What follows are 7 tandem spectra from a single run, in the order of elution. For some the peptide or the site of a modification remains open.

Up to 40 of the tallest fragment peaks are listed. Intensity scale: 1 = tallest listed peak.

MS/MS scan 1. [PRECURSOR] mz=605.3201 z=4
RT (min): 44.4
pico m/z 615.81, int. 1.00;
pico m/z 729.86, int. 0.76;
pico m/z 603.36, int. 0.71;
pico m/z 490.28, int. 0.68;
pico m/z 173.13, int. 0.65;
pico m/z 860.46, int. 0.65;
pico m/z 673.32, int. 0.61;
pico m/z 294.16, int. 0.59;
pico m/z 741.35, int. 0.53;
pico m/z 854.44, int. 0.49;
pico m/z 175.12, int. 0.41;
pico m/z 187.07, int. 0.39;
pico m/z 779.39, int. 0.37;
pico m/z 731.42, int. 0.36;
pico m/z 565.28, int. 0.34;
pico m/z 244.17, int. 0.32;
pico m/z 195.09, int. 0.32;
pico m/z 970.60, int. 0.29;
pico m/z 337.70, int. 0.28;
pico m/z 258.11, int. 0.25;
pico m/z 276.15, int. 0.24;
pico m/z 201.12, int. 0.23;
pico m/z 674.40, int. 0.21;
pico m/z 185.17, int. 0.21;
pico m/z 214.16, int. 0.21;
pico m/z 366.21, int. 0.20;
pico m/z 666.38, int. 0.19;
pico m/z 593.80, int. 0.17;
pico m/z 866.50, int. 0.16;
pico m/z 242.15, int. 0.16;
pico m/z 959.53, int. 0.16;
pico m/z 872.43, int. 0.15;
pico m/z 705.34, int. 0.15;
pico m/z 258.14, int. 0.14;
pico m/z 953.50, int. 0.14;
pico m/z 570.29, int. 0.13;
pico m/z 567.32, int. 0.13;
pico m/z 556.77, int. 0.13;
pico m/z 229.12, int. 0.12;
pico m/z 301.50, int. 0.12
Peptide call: HGVPVLAGEVIDTPEAAREATER selected as M+1 - 0.99
Modified residues: none; Formula: C103H169N31O36; Intensity explained: 71%; Neutral mass: 2417.251 Da (M+1 peak); Order taken from the database: H1-G2, P4-V5, P14-E22
Peaks accounted for: 615.81 (y11++) | 729.86 (y13++) | 603.36 (b6+) | 490.28 (b5+) | 860.46 (b9+) | 673.32 (y12++) | 294.16 (b3+) | 175.12 (y1+) | 187.07 (int(GE)) | 779.39 (y14++) | 731.42 (b8+) | 565.28 (y10++) | 195.09 (b2+) | 337.70 (b7++) | 258.11 (int(AGE)) | 276.15 (b3-H2O+) | 201.12 (int(EV-CO)) | 674.40 (b7+) | 366.21 (b8++) | 242.15 (int(LAG)) | 959.53 (b10+) | 872.43 (y16++) | 567.32 (int(PVLAGE)) | 556.77 (y10-NH3++) | 229.12 (int(EV))

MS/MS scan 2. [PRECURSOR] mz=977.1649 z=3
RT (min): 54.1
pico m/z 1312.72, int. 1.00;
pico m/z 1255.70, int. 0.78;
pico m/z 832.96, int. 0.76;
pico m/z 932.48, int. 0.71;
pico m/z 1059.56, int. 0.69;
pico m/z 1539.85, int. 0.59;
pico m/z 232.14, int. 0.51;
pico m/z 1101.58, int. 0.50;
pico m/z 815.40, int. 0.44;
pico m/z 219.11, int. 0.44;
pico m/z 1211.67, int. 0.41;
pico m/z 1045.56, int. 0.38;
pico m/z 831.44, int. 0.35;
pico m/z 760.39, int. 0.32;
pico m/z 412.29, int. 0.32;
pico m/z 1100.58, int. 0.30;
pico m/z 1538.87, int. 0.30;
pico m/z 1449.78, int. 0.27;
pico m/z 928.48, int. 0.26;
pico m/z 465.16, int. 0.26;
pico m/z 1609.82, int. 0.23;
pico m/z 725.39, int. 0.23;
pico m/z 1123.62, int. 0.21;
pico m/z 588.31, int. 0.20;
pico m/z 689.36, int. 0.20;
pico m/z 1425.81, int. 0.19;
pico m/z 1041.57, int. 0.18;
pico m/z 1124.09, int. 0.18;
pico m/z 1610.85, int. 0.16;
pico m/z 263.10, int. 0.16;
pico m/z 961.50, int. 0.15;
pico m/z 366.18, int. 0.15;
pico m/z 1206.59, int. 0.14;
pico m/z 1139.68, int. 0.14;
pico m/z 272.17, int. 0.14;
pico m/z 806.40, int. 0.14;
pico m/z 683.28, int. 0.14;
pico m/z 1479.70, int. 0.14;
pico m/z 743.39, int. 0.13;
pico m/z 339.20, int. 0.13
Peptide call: AFFDSDKPVAQIC(+57.02)HGPLLTAATGGLEGR selected as M+1 - 0.99
Modified residues: carbamidomethylation on C13; Formula: C129H202N36O40S; Intensity explained: 59%; Neutral mass: 2928.473 Da (M+1 peak); Order taken from the database: A1-F2, D4-D6, P8-V9, A10-Q11, P16-L17, G23-E26, G27-R28
Peaks accounted for: 1312.72 (y14+) | 1255.70 (y13+) | 932.48 (y10+) | 1059.56 (y21++) | 232.14 (y2+) | 219.11 (b2+) | 1045.56 (y11+) | 831.44 (y9+) | 760.39 (y8+) | 1449.78 (y15+) | 465.16 (int(FDSD)) | 1609.82 (y16+) | 725.39 (y15++) | 1123.62 (y22++) | 588.31 (y6+) | 689.36 (y7+) | 263.10 (int(FD)) | 961.50 (y19++) | 366.18 (b3+) | 1206.59 (b11+) | 683.28 (b6+) | 1479.70 (b13+)

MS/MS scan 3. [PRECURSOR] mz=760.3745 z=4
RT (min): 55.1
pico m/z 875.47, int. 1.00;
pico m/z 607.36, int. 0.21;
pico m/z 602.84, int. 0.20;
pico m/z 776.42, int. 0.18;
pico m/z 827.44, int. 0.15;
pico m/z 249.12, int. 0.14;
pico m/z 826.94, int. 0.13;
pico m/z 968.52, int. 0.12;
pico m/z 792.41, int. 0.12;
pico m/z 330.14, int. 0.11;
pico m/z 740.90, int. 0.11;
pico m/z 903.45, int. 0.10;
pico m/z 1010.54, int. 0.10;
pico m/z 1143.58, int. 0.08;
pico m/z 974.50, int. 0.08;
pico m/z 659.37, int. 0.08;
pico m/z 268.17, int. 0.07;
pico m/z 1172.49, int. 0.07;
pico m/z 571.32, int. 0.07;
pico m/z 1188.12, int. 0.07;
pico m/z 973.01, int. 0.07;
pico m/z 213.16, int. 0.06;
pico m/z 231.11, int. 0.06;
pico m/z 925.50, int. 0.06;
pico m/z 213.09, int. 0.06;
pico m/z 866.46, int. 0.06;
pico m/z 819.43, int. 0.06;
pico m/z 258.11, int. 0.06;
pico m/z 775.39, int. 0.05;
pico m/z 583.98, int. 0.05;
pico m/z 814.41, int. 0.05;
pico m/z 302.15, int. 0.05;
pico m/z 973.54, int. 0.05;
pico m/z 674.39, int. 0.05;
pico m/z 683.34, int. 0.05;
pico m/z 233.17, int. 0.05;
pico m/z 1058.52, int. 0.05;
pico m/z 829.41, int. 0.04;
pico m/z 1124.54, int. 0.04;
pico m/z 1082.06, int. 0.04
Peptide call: VLDDSNEGC(+57.02)LSVPTAYASLARPDYAVVR - 0.90
Modified residues: carbamidomethylation on C9; Formula: C131H208N36O45S; Precursor error: -4.1 ppm; Intensity explained: 57%; Neutral mass: 3037.469 Da; Order taken from the database: V1-L2, D3-L10, S11-V12, A17-R21, P22-D23, Y24-R28
Peaks accounted for: 875.47 (y16++) | 607.36 (y5+) | 776.42 (y14++) | 827.44 (y15++ 13C) | 826.94 (y15++) | 968.52 (y18++) | 740.90 (y13++) | 659.37 (y12++) | 1172.49 (b11-H2O+) | 571.32 (y10-H2O++) | 213.16 (b2+) | 213.09 (int(PD)) | 866.46 (y16-H2O++) | 819.43 (y7+) | 583.98 (y16+++)

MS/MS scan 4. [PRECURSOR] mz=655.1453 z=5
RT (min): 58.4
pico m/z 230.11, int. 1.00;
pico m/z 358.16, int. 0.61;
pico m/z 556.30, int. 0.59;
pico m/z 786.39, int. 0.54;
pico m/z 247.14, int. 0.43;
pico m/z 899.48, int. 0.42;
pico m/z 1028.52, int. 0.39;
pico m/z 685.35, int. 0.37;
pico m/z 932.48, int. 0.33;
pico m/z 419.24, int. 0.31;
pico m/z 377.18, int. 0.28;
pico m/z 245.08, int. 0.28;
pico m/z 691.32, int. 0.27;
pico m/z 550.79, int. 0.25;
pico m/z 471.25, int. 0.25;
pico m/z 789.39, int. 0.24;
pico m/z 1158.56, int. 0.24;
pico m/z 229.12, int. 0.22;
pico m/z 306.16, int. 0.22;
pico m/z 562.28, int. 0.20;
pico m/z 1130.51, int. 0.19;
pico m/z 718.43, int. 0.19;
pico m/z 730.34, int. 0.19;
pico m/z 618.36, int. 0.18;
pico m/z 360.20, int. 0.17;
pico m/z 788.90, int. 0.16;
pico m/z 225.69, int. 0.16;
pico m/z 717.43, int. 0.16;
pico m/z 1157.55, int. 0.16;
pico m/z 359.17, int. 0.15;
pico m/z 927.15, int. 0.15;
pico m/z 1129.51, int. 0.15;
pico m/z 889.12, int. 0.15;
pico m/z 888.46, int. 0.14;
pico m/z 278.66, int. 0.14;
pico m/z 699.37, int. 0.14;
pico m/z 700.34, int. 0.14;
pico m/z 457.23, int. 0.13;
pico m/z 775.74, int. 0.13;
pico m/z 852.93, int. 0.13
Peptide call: TQFVLDELVNKEKLNVNQEELTEHLMR selected as M+2 - 0.85
Modified residues: none; Formula: C142H233N39O47S; Intensity explained: 63%; Neutral mass: 3270.690 Da (M+2 peak); Order taken from the database: T1-Q2, V4-V16, N17-Q18, M26-R27
Peaks accounted for: 230.11 (b2+) | 358.16 (int(LDE)) | 556.30 (y4+) | 786.39 (y6+) | 247.14 (int(FV)) | 899.48 (y7+) | 1028.52 (y8+) | 685.35 (y5+) | 419.24 (y3+) | 377.18 (b3+) | 245.08 (int(DE)) | 471.25 (int(LDEL)) | 229.12 (y5+++) | 306.16 (y2+) | 1157.55 (y9+) | 359.17 (b3-H2O+) | 278.66 (y4++) | 700.34 (y11++) | 457.23 (int(VLDE))

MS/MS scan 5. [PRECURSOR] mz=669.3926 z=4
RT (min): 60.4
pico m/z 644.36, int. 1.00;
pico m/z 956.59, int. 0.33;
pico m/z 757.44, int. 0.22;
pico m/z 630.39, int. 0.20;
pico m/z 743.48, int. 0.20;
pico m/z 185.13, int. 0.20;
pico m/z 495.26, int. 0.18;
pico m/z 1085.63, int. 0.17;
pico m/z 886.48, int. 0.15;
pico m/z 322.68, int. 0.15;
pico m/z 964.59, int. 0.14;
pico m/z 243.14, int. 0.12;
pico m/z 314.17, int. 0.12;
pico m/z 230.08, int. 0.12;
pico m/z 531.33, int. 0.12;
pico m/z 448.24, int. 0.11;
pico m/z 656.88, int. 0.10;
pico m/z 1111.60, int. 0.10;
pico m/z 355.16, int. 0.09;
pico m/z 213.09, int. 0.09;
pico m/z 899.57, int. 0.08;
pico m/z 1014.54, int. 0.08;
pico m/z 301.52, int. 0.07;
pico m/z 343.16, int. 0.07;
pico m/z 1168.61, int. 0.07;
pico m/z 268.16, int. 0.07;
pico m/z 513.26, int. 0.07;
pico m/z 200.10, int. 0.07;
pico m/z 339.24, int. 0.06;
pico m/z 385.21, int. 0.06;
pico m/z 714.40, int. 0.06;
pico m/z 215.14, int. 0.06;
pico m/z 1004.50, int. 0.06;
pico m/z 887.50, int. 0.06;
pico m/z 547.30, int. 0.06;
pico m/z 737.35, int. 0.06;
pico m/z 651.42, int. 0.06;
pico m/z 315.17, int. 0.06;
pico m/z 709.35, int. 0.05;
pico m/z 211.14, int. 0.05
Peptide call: LALEAPLKQIAVN(+0.98)GGLEGGVIVEKVR - 0.90
Modified residues: deamidation on N13; Formula: C120H208N32O36; Precursor error: -0.6 ppm; Intensity explained: 40%; Neutral mass: 2673.541 Da; Order taken from the database: L1-A2, L3-Q9, I10-V12, G14-L16, G19-V20, E23-R26
Peaks accounted for: 956.59 (y9+) | 630.39 (y5+) | 743.48 (y6+) | 185.13 (b2+) | 1085.63 (y10+) | 964.59 (b9+) | 314.17 (int(ALE)) | 230.08 (int(N(+0.98)GG)) | 531.33 (y4+) | 656.88 (y13++) | 899.57 (y8+) | 343.16 (int(AVN(+0.98)G)) | 339.24 (int(PLK)) | 385.21 (int(ALEA)) | 714.40 (y14++) | 651.42 (int(PLKQIA))

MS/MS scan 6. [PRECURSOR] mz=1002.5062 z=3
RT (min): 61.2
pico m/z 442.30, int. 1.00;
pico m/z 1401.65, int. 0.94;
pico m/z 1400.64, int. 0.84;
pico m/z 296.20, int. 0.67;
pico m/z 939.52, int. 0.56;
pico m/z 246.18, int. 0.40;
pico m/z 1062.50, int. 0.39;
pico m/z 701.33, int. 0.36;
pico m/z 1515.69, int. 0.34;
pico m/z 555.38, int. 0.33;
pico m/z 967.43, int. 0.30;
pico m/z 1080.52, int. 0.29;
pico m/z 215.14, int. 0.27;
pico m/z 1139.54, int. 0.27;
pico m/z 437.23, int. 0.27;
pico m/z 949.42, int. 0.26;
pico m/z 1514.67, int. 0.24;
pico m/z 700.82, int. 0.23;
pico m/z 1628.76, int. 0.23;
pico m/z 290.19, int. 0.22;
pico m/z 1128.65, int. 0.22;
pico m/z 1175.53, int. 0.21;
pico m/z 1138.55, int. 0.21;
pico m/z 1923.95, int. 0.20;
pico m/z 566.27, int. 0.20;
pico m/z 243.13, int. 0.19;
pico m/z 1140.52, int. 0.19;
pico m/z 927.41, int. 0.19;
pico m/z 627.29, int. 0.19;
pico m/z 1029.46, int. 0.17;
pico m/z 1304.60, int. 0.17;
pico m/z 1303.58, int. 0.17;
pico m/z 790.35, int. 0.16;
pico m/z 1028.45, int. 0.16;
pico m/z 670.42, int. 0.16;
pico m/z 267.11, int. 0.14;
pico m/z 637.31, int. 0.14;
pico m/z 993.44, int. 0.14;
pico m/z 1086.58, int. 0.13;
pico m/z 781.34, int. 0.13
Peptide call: WLHEAADGSIPVVLNPGAFTHYSYAMR selected as M+3 - 0.70; WLHEAADGSIPVVLN(+0.98)PGAFTHYSYAMR selected as M+2 - 0.20
Either deamidation, or the instrument picked a heavier isotope.
Neutral mass: 3004.497 Da (M+3 peak)
Peaks accounted for, assuming the first: 1401.65 (y12+ 13C) | 1400.64 (y12+) | 296.20 (int(PVV)) | 1062.50 (b10-H2O+) | 701.33 (y12++ 13C) | 967.43 (b9+) | 1080.52 (b10+) | 1139.54 (y21-NH3++) | 437.23 (b3+) | 949.42 (b9-H2O+) | 1514.67 (y13+) | 700.82 (y12++) | 1175.53 (y9+) | 566.27 (b4+) | 927.41 (y7+) | 627.29 (y5+) | 1029.46 (y8+ 13C) | 1303.58 (y11+) | 790.35 (y6+) | 1028.45 (y8+) | 637.31 (b5+)

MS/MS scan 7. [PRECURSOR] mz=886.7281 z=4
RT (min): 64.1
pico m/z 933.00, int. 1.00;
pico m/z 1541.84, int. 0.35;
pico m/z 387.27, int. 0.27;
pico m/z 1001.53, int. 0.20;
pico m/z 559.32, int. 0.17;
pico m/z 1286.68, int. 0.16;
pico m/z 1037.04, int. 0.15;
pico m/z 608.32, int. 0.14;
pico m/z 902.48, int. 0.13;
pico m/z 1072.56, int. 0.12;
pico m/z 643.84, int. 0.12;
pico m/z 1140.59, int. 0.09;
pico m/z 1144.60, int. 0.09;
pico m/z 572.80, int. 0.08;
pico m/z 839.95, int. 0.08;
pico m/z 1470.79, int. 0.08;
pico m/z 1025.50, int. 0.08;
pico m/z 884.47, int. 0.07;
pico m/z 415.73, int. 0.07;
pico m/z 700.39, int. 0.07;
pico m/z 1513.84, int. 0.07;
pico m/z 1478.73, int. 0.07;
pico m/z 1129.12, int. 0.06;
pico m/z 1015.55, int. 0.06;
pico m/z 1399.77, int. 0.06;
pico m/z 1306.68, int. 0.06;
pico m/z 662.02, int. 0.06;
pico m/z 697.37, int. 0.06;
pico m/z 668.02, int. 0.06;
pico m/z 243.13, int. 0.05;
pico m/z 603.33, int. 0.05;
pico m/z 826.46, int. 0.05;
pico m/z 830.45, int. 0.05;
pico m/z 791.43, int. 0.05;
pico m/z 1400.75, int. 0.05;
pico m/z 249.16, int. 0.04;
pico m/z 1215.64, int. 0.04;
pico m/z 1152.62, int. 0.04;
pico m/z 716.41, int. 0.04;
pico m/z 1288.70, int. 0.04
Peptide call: GFRIELGEIEAALAAHPSVAQAAVVPDRDGDIVR selected as M+1 - 0.90
Modified residues: none; Formula: C155H252N46O49; Intensity explained: 88%; Neutral mass: 3542.883 Da (M+1 peak); Order taken from the database: G1-E5, G7-E8, S18-V19, A20-D27, R28-D29, G30-D31, I32-R34
Peaks accounted for: 933.00 (y18++) | 1541.84 (b15+) | 387.27 (y3+) | 1001.53 (y19++) | 559.32 (y5+) | 1286.68 (b12+) | 1037.04 (y20++) | 608.32 (b11++) | 902.48 (b8+) | 1072.56 (y21++) | 643.84 (b12++) | 1144.60 (b10+) | 572.80 (b10++) | 839.95 (b16++) | 1470.79 (b14+) | 1025.50 (y9-NH3+) | 884.47 (y17++) | 415.73 (y7++) | 700.39 (b13++) | 1513.84 (a15+) | 1129.12 (y22++) | 1015.55 (b9+) | 1399.77 (b13+) | 668.02 (y19+++) | 243.13 (int(IE)) | 603.33 (b5+) | 830.45 (y7+) | 791.43 (y15++) | 1215.64 (b11+) | 716.41 (b6+)

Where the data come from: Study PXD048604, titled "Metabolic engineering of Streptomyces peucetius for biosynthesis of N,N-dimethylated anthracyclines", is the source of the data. Species sampled: Streptomyces peucetius subsp. caesius. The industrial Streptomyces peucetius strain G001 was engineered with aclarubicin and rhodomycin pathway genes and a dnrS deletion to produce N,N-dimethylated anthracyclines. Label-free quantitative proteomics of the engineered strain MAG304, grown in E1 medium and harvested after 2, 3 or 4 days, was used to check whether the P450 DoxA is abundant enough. Biomass lysed in SDS buffer, chloroform-methanol precipitation, RapiGest, DTT/iodoacetamide, trypsin digestion, StageTip C18 desalting; nanoLC (HSS T3 C18) on Q Exactive HF, positive DDA, MaxQuant LFQ. Enzymatic digestion was performed using trypsin. These are HCD spectra acquired on Q Exactive HF.